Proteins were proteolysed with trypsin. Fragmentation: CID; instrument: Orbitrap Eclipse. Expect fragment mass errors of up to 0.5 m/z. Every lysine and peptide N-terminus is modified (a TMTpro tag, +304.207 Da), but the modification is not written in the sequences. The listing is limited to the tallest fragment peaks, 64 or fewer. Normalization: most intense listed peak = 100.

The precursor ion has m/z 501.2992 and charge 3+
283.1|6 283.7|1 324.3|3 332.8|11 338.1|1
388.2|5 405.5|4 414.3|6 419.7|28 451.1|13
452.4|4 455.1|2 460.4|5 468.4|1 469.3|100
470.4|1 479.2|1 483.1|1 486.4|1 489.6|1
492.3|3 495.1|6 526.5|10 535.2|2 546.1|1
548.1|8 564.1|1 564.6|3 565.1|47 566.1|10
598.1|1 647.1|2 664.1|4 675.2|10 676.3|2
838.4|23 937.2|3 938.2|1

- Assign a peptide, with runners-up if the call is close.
  #1 VAAEYVNK, almost certain

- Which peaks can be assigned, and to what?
  y2^2 283.1, y3^2 332.8, y4^2 414.3, b5^2 419.7, y1 451.1, b6^2 469.3, precursor-H2O^3 495.1, b7^2 526.5, y2-NH3 548.1, y2 565.1, y2 iso1 566.1, y3 664.1, b4 675.2, b4 iso1 676.3, b5 838.4, b6 937.2, b6 iso1 938.2

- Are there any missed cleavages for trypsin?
  Count: 0.

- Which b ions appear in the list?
  b4, b5, b6 and b7.